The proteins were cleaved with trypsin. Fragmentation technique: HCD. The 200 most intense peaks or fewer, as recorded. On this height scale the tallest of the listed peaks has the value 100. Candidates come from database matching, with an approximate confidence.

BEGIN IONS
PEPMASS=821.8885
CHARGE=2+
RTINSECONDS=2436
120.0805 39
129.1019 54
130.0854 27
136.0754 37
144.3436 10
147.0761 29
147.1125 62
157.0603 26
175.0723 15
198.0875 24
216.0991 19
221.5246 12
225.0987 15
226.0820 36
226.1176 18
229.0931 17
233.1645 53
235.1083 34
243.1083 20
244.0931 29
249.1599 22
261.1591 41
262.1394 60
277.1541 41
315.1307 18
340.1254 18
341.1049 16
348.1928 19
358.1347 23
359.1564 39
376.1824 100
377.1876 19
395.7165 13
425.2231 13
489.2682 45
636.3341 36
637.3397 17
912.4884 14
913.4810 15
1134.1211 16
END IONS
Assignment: SSQNNEAYLFINDK
ID confidence: 99%
Could also be: none found
Precursor error: -0.6 ppm
Share of listed intensity explained: 89%
Bonds covered: 7 of 13
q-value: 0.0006
Precursor neutral mass: 1641.762 Da
Order not shown by the fragments: Q3-A7, Y8-L9
Annotated peaks: y1 at 147.1125, y2 at 262.1394, y3 at 376.1824, y4 at 489.2682, y5 at 636.3341, y7 at 912.4884, b2 at 175.0723, y1-18 at 129.1019, y1-17 at 130.0854, y3-17 at 359.1564, b2-18 at 157.0603, a2 at 147.0761, int. SQ-18 at 198.0875, int. SQ at 216.0991, int. NE-18 at 226.0820, int. NN at 229.0931, int. LF-28 at 233.1645, int. AY at 235.1083, int. QN at 243.1083, int. NE at 244.0931, int. YL-28 at 249.1599, int. LF at 261.1591, int. YL at 277.1541, int. NEA at 315.1307, int. NNE-18 at 340.1254, int. AYL at 348.1928, int. NNE at 358.1347, F immonium at 120.0805, Y immonium at 136.0754, y3 M+1 at 377.1876, y5 M+1 at 637.3397